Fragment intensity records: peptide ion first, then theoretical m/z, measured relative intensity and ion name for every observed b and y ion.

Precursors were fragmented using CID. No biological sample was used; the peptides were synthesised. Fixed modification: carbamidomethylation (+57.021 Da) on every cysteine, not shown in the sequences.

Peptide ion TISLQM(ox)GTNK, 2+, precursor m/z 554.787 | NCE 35
  215.139	24 <b2>
  261.156	8 <y2>
  302.171	4 <b3>
  347.663	3 <y6^2+>
  362.203	3 <y3>
  404.205	2 <y7^2+>
  415.255	2 <b4>
  419.225	6 <y4>
  447.721	33 <y8^2+>
  504.263	3 <y9^2+>
  543.314	12 <b5>
  566.260	13 <y5>
  690.349	5 <b6>
  694.319	16 <y6>
  747.371	2 <b7>
  807.403	9 <y7>
  848.418	11 <b8>
  894.435	100 <y8>
  962.461	11 <b9>

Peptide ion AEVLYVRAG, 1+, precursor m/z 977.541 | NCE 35
  300.155	3 <b3>
  303.178	1 <y3>
  402.246	4 <y4>
  413.239	4 <b4>
  565.309	3 <y5>
  576.303	7 <b5>
  675.371	5 <b6>
  678.393	3 <y6>
  777.462	100 <y7>
  831.472	38 <b7>
  902.509	10 <b8>
  906.504	2 <y8>

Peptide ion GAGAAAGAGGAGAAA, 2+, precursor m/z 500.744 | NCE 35
  161.092	4 <y2>
  186.087	1 <b3>
  257.124	4 <b4>
  289.151	2 <y4>
  328.162	10 <b5>
  360.188	1 <y5>
  399.199	12 <b6>
  417.209	2 <y6>
  456.220	100 <b7>
  474.231	11 <y7>
  527.257	8 <b8>
  545.268	5 <y8>
  584.279	3 <b9>
  602.289	12 <y9>
  641.300	2 <b10>
  673.326	14 <y10>
  712.337	6 <b11>
  744.363	6 <y11>
  769.359	2 <b12>
  815.401	1 <y12>
  840.396	25 <b13>
  911.433	5 <b14>